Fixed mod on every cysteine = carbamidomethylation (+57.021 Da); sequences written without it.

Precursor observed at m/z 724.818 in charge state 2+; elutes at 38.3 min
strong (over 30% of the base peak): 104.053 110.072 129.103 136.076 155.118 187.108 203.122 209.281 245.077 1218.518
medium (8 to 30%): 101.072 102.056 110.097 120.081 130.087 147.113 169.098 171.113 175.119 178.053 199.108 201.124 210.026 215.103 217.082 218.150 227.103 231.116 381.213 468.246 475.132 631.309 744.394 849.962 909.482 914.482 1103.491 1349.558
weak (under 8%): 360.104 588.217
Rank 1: VMDDDELYSYAK (confidence 0.99)
Elemental formula: C63H93N13O24S; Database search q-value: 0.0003; Neutral mass: 1447.621 Da; Order not fixed by the main ion series: D4-E6
Identified fragments:
mz,ion
102.056,E immonium
104.053,M immonium
129.103,y1-H2O
130.087,y1-NH3
136.076,Y immonium
147.113,y1
201.124,y2-NH3
203.122,a2
217.082,internal DE-CO
218.150,y2
231.116,b2
245.077,internal DE
360.104,internal DDE
381.213,y3
468.246,y4
475.132,internal DDDE
631.309,y5
744.394,y6
1103.491,y9
1218.518,y10
1349.558,y11

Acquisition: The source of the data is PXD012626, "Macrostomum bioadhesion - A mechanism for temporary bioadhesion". The sample analysed here came from Macrostomum lignano. The protease here was trypsin. Recorded with HCD fragmentation (instrument: Q Exactive).